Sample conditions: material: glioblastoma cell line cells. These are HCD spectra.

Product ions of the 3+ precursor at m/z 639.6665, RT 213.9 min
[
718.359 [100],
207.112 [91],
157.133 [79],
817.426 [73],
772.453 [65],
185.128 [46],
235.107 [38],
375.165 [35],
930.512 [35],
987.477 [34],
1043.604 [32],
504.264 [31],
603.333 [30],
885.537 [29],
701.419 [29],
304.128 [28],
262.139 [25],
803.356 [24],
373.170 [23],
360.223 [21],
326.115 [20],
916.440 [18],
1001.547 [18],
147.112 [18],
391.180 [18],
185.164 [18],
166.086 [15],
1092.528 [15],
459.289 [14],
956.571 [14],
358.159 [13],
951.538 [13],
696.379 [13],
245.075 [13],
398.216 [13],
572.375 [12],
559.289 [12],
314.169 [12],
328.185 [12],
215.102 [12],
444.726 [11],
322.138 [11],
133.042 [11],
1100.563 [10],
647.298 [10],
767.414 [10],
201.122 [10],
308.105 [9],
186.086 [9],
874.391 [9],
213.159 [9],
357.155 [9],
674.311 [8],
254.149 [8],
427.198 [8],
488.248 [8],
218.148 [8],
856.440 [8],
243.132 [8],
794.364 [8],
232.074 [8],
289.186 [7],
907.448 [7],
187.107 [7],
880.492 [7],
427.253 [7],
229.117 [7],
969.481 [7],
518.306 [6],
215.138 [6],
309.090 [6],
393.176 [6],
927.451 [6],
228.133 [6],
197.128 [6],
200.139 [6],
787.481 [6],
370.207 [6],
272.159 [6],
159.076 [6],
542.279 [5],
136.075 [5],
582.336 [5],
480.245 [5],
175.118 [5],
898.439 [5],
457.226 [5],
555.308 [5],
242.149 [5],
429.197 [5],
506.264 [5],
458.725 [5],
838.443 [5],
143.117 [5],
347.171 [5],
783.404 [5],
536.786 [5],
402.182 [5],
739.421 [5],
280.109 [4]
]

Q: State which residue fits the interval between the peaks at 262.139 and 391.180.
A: Taking the difference yields 129.041, in agreement with glutamate (E), residue mass 129.043.

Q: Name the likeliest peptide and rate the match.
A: MKDLADELALVDVIEDK
Est. probability: 0.99

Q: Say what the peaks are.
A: y1 at 147.112, y2 at 262.139, internal-ELA at 314.169, internal-LVD at 328.185, a3 at 347.171, b3-18 at 357.155, internal-DEL at 358.159, y3-18 at 373.170, b3 at 375.165, y3 at 391.180, b7-18(2+) at 393.176, b7(2+) at 402.182, internal-ELAL at 427.253, internal-LADE at 429.197, internal-DVIE at 457.226, b8(2+) at 458.725, b4 at 488.248, y4 at 504.264, b5 at 559.289, y5 at 603.333, b6 at 674.311, y6 at 718.359, b7 at 803.356, y7 at 817.426, b8 at 916.440, y8 at 930.512, b9 at 987.477, y9 at 1001.547, b10 at 1100.563
Apparently also in the isolation window: SFSALAELVAAAK/2 at m/z 639.35, with y2 at 218.148, b2 at 235.107, y3 at 289.186, b3 at 322.138, y4 at 360.223, y5 at 459.289, y6 at 572.375, y7 at 701.419, y8 at 772.453, y9 at 885.537, y10 at 956.571, y11 at 1043.604